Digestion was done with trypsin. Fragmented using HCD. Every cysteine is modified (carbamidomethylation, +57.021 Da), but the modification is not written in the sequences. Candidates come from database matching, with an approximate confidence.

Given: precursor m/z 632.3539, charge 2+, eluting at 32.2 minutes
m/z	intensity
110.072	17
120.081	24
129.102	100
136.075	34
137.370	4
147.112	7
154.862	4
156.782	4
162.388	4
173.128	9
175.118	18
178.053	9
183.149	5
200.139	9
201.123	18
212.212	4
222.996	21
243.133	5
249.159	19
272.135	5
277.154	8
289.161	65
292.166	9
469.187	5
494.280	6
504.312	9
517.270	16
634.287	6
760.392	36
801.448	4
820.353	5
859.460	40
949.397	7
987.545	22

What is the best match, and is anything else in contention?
{"IYKVKDLDNR": "very strong, 99%"}

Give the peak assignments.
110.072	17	unassigned
120.081	24	unassigned
129.102	100	unassigned
136.075	34	Imm-Y
137.370	4	unassigned
147.112	7	unassigned
154.862	4	unassigned
156.782	4	unassigned
162.388	4	unassigned
173.128	9	unassigned
175.118	18	y1
178.053	9	unassigned
183.149	5	unassigned
200.139	9	unassigned
201.123	18	unassigned
212.212	4	unassigned
222.996	21	unassigned
243.133	5	unassigned
249.159	19	a2
272.135	5	y2-NH3
277.154	8	b2
289.161	65	y2
292.166	9	YK internal
469.187	5	unassigned
494.280	6	y8++
504.312	9	b4
517.270	16	y4
634.287	6	unassigned
760.392	36	y6
801.448	4	unassigned
820.353	5	unassigned
859.460	40	y7
949.397	7	unassigned
987.545	22	y8

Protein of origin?
Dolichyl-diphosphooligosaccharide--protein glycosyltransferase subunit STT3A (STT3A, P46977), residues 691 to 700.

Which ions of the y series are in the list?
y1, y2, y4, y6, y7 and y8.